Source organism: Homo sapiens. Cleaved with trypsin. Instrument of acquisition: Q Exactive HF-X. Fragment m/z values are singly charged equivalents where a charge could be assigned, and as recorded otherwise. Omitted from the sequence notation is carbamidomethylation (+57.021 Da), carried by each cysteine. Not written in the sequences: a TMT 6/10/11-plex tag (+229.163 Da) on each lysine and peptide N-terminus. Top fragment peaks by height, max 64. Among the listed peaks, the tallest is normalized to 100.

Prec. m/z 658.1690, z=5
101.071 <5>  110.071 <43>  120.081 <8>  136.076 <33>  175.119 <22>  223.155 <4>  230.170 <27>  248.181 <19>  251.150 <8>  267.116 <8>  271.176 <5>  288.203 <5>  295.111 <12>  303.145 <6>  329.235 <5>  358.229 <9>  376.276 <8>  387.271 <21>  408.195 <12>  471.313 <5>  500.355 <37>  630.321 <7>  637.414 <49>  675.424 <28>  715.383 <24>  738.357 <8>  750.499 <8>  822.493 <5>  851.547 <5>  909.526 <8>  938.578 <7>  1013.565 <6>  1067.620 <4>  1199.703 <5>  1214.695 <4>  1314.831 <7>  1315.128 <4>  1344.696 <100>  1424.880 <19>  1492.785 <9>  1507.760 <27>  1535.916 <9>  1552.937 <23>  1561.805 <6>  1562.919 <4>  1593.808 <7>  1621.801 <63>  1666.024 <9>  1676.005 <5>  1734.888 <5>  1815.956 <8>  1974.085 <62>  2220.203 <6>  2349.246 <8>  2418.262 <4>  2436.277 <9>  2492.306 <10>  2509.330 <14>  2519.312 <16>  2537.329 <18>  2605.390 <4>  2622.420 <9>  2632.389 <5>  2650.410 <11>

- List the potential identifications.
  QLEDGRTLSDYNIQKESTLHLVLR
Confidence in the match: 99%

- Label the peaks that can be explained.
  101.071	Q immonium
110.071	H immonium
136.076	Y immonium
175.119	y1
223.155	int LH-CO
230.170	intact tag
251.150	int LH
271.176	y2-NH3
288.203	y2
358.229	b1
387.271	y3
471.313	b2
500.355	y4
637.414	y5
715.383	b4
750.499	y6
851.547	y7
938.578	y8
1067.620	y9
1344.696	b10
1424.880	y10
1507.760	b11
1535.916	y11-NH3
1552.937	y11
1593.808	a12
1621.801	b12
1666.024	y12
1734.888	b13
2220.203	b15
2349.246	b16
2418.262	b17-H2O
2436.277	b17
2509.330	a18
2519.312	b18-H2O
2537.329	b18
2622.420	a19
2632.389	b19-H2O
2650.410	b19

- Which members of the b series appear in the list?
  b1, b2, b4, b10, b11, b12, b13, b15, b16, b17, b18 and b19.

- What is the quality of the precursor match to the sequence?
  Error 0.0 ppm vs. calculated m/z 658.1690.

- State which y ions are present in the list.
  y1, y2, y3, y4, y5, y6, y7, y8, y9, y10, y11 and y12.

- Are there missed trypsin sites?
  The chain stayed uncut after R6 and K15, which makes 2.